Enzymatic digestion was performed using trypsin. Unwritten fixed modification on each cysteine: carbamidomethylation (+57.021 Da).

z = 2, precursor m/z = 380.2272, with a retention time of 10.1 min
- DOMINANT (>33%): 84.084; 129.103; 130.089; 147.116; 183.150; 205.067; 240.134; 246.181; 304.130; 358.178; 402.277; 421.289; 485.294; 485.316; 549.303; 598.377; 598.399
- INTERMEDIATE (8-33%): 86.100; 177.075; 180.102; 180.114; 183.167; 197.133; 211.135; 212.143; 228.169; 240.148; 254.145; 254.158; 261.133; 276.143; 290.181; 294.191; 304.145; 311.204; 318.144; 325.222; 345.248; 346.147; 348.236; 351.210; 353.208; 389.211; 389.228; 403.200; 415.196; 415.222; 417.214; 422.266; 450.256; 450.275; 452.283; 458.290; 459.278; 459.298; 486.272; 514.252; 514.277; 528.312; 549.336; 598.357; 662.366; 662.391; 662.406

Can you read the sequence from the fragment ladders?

A precursor at m/z 380.2272 with charge 2+ means a neutral mass of 758.440 Da.

Series: y; read from: C-terminus; start: water plus a proton (19.018):
y2 246.181: +227.163 = possibly K + V
y3 345.248: +99.067 = V
y4 402.277: +57.029 = G
y5 549.303: +147.026 = M(+15.99)
y6 662.391: +113.088 = L/I
The last y ion falls 97.06 short of MH+, which corresponds to P

b-ion ladder, read starting at the N-terminus, from a single proton (1.007):
b? 358.178: +357.171 = a gap of unknown composition
b? 415.196: +57.018 = G
b? 514.277: +99.081 = V
Gap between the last b ion and the whole peptide (MH+, less water): 227.16 = possibly K + V

Combined: PLM(+15.99)GV<227.163>. These steps give only the mass of each gap. L is written for L/I.

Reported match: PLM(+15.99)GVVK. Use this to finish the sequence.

VK accounts for the 227.163 gap (calc. 227.163).
Its calculated mass is 758.436 Da, and the precursor gives 758.440.

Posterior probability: 99%
Matched peaks:
y1-H2O: 129.103
a2: 183.150
y2-H2O: 228.169
y2: 246.181
int(M(+15.99)GV): 304.130
y3: 345.248
b3: 358.178
y4: 402.277
int(M(+15.99)GVV): 403.200
b4: 415.196
int(LM(+15.99)GV): 417.214
a5: 486.272
b5: 514.277
y5: 549.303
b6-CH4SO: 549.336
y6: 662.391